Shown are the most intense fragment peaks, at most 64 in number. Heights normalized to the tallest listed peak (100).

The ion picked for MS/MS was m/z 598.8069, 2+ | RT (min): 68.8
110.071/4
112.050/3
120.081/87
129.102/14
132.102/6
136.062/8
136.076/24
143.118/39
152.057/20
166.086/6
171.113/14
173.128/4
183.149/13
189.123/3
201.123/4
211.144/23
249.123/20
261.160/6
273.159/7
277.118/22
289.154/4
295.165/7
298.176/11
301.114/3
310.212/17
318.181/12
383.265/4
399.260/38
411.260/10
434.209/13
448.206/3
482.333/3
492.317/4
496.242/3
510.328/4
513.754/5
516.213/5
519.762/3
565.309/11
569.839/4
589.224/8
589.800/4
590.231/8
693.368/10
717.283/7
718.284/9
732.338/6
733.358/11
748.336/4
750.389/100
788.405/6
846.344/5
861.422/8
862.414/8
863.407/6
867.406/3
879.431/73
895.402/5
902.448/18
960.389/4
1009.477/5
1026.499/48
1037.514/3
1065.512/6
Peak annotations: 120.081: imm. F, 132.102: y1, 136.076: imm. Y, 143.118: a2, 171.113: b2, 249.123: int. FE-CO, 261.160: int. LF, 277.118: int. FE, 295.165: y2, 318.181: b3, 513.754: y8 2+, 565.309: y4, 589.800: p-H2O 2+, 693.368: y5, 733.358: y6-NH3, 750.389: y6, 788.405: b7, 861.422: y7-H2O, 879.431: y7, 902.448: b8, 1009.477: y8-NH3, 1026.499: y8, 1037.514: a9, 1065.512: b9
Candidate: GLFEGQRNYL, confident
Modified residues: none; Calculated mass: 1195.5986 Da; Error: +0.6 ppm; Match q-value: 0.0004; Taxon: Homo sapiens

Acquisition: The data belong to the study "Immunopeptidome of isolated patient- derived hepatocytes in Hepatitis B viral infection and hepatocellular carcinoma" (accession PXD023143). Species: Homo sapiens. Experimental condition: extract: HLA-I bound peptides (immunoprecipitation). The spectra come from peptides that were not subjected to protease digestion. Acquired on Orbitrap Fusion Lumos with HCD.